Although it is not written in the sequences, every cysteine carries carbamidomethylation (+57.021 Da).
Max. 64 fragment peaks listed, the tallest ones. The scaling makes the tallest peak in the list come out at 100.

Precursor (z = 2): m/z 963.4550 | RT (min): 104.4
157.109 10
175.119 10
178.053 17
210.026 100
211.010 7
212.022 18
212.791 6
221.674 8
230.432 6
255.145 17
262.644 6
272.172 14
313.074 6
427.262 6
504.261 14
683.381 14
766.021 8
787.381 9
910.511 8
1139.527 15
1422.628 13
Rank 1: RGECTFFLQPGETMPR
Confidence in the match: 90%
Calculated monoisotopic mass: 1924.8924 Da | Explained intensity: 33% | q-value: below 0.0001 | Protein match: Major vault protein (LtaPh_0500700, A0A640KE01) | Measured neutral mass: 1924.895 Da | Stretches of unproven order: R1-Q9, P10-E12, T13-M14
Fragment ions: {"y1-18": 157.109, "y1": 175.119, "y2-17": 255.145, "y2": 272.172, "y4": 504.261, "y7": 787.381, "b9": 1139.527, "b12": 1422.628}

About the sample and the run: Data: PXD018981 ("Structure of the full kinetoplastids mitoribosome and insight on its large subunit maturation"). The study's record names Leishmania tarentolae and Trypanosoma cruzi cruzi. Digestion was done with trypsin. The measurements used Q Exactive as the mass spectrometer and HCD for fragmentation.